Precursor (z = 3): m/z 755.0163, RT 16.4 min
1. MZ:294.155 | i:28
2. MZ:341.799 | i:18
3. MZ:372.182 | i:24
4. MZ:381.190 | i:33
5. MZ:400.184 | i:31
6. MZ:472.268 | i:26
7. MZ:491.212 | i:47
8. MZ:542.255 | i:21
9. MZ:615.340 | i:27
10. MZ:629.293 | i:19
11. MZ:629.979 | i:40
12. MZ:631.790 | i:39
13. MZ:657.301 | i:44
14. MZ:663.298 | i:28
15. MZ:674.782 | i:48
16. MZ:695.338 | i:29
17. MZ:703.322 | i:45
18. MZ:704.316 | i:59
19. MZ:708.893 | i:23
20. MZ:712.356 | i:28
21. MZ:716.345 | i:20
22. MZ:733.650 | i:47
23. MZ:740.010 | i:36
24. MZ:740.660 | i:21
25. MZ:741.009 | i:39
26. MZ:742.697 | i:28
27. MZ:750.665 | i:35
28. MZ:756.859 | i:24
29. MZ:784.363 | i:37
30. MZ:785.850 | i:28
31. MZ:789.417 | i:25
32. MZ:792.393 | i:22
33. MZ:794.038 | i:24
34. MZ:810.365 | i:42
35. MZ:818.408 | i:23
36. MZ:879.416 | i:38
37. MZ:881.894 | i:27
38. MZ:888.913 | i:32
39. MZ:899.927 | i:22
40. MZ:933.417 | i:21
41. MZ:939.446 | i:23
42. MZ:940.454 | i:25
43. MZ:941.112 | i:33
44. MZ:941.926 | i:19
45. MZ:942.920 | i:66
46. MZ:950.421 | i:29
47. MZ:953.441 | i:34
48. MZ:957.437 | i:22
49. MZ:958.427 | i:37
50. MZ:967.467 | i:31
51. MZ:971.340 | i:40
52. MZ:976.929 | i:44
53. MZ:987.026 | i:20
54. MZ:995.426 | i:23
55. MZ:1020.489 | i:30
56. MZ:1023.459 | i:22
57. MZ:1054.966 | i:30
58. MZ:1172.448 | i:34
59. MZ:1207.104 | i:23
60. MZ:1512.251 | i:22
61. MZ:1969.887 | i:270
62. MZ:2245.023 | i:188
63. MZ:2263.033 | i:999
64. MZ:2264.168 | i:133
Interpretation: VH[+57.0215]SPSGAVEEC[+57.0215]HVSELEPDK (0.25); [+57.0215]-VHSPSGAVEEC[+57.0215]HVSELEPDK (0.15)
The fragments leave the site open.
Precursor neutral mass: 2262.027 Da
Interpreted peaks, assuming the first:
1. MZ:294.155 | i:28 | id:b2
2. MZ:341.799 | i:18 | id:unassigned
3. MZ:372.182 | i:24 | id:unassigned
4. MZ:381.190 | i:33 | id:b3
5. MZ:400.184 | i:31 | id:unassigned
6. MZ:472.268 | i:26 | id:unassigned
7. MZ:491.212 | i:47 | id:unassigned
8. MZ:542.255 | i:21 | id:unassigned
9. MZ:615.340 | i:27 | id:unassigned
10. MZ:629.293 | i:19 | id:unassigned
11. MZ:629.979 | i:40 | id:unassigned
12. MZ:631.790 | i:39 | id:unassigned
13. MZ:657.301 | i:44 | id:y18^3
14. MZ:663.298 | i:28 | id:y11-NH3^2
15. MZ:674.782 | i:48 | id:unassigned
16. MZ:695.338 | i:29 | id:unassigned
17. MZ:703.322 | i:45 | id:unassigned
18. MZ:704.316 | i:59 | id:unassigned
19. MZ:708.893 | i:23 | id:unassigned
20. MZ:712.356 | i:28 | id:y6-H2O
21. MZ:716.345 | i:20 | id:unassigned
22. MZ:733.650 | i:47 | id:unassigned
23. MZ:740.010 | i:36 | id:unassigned
24. MZ:740.660 | i:21 | id:unassigned
25. MZ:741.009 | i:39 | id:unassigned
26. MZ:742.697 | i:28 | id:unassigned
27. MZ:750.665 | i:35 | id:unassigned
28. MZ:756.859 | i:24 | id:unassigned
29. MZ:784.363 | i:37 | id:unassigned
30. MZ:785.850 | i:28 | id:y13^2
31. MZ:789.417 | i:25 | id:unassigned
32. MZ:792.393 | i:22 | id:b8
33. MZ:794.038 | i:24 | id:unassigned
34. MZ:810.365 | i:42 | id:unassigned
35. MZ:818.408 | i:23 | id:unassigned
36. MZ:879.416 | i:38 | id:b16-H2O^2
37. MZ:881.894 | i:27 | id:unassigned
38. MZ:888.913 | i:32 | id:unassigned
39. MZ:899.927 | i:22 | id:unassigned
40. MZ:933.417 | i:21 | id:y17-NH3^2
41. MZ:939.446 | i:23 | id:unassigned
42. MZ:940.454 | i:25 | id:unassigned
43. MZ:941.112 | i:33 | id:unassigned
44. MZ:941.926 | i:19 | id:y17^2
45. MZ:942.920 | i:66 | id:unassigned
46. MZ:950.421 | i:29 | id:unassigned
47. MZ:953.441 | i:34 | id:unassigned
48. MZ:957.437 | i:22 | id:unassigned
49. MZ:958.427 | i:37 | id:unassigned
50. MZ:967.467 | i:31 | id:unassigned
51. MZ:971.340 | i:40 | id:unassigned
52. MZ:976.929 | i:44 | id:y18-NH3^2
53. MZ:987.026 | i:20 | id:unassigned
54. MZ:995.426 | i:23 | id:unassigned
55. MZ:1020.489 | i:30 | id:unassigned
56. MZ:1023.459 | i:22 | id:unassigned
57. MZ:1054.966 | i:30 | id:unassigned
58. MZ:1172.448 | i:34 | id:unassigned
59. MZ:1207.104 | i:23 | id:unassigned
60. MZ:1512.251 | i:22 | id:unassigned
61. MZ:1969.887 | i:270 | id:y18
62. MZ:2245.023 | i:188 | id:unassigned
63. MZ:2263.033 | i:999 | id:prec
64. MZ:2264.168 | i:133 | id:unassigned

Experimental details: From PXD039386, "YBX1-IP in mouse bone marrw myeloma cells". Taxon: Mus musculus. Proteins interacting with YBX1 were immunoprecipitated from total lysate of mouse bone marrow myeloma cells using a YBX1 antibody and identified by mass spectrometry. Conditions of this sample: material: bone marrow myeloma cells; treatment: immunoprecipitation with anti-YBX1 antibody; extract: YBX1 immunoprecipitate, in-gel trypsin digest. Proteins were subjected to digestion with trypsin. Recorded with CID fragmentation (instrument: Q Exactive HF).